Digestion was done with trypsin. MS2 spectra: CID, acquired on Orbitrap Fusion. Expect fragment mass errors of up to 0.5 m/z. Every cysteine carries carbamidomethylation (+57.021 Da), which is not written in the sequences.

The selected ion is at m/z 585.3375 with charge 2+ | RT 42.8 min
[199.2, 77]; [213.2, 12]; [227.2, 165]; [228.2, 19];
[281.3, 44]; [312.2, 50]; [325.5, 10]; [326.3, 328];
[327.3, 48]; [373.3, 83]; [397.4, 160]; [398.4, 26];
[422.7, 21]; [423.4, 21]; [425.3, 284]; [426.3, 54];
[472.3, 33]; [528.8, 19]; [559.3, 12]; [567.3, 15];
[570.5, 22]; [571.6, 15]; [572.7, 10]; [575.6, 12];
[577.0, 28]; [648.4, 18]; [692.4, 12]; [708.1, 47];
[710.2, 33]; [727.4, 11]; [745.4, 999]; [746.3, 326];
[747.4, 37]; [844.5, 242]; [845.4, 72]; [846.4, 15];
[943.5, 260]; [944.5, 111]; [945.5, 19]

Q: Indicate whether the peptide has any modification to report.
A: No reportable modification.

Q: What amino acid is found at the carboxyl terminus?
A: R, that is, arginine.

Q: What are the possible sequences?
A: ILVVPTNEER
Estimated probability: 99%

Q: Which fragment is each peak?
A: y6 at 745.4; y6++ at 373.3; y7 +V at 844.5; y7++ at 422.7; y8 +V at 943.5; y8++ at 472.3; b2 +IL at 227.2; b3 +V at 326.3; b4 +V at 425.3; y6-H2O at 727.4; a2 at 199.2; a4 at 397.4; b4 isotope at 426.3; y6 isotope at 746.3; y7 isotope at 845.4; y8 isotope at 944.5

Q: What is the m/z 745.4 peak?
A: The identity of the m/z 745.4 peak is y6: the last 6 residues (PTNEER), charge 1+.

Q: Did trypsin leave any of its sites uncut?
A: No, none.

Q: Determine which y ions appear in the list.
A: y6, y7 and y8.

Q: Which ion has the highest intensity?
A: The ion observed at m/z 745.4 is y6. It represents the last 6 residues (PTNEER), charge 1+.